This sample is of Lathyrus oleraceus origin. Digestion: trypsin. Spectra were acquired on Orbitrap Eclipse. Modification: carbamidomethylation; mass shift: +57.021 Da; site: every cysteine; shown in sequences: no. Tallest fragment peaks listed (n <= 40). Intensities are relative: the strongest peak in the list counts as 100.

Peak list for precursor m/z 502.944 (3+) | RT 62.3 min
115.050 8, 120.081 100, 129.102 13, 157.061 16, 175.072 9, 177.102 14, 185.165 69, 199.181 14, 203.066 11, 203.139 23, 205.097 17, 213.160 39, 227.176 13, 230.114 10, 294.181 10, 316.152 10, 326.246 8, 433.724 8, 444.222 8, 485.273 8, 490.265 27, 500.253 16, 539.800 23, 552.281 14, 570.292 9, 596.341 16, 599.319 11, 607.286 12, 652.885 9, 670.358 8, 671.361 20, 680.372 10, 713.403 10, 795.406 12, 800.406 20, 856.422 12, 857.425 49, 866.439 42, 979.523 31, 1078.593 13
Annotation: {"y2": 294.181, "y5": 552.281, "y6": 680.372, "y7": 795.406, "y8": 866.439, "y8 2+": 433.724, "y9": 979.523, "y9 2+": 490.265, "y10": 1078.593, "y10 2+": 539.800, "y11 2+": 596.341, "y12 2+": 652.885, "b2": 203.066, "b3": 316.152, "y1-H2O": 129.102, "a2": 175.072, "internal LV-CO": 185.165, "internal LL-CO": 199.181, "internal LV": 213.160, "internal LL": 227.176, "internal LLV": 326.246, "imm. F": 120.081}
Top hit: SDLLVIADKGNSFK [secure]
Modifications: none; Formula: C67H111N17O22; Explained intensity: 65%; Protein match: Plastid transcriptionally active 6 (KIW84_052575, A0A9D5AFF5); Location: 265-278; Organism: Pisum sativum; Order not fixed by the main ion series: S1-D2, G10-S12, F13-K14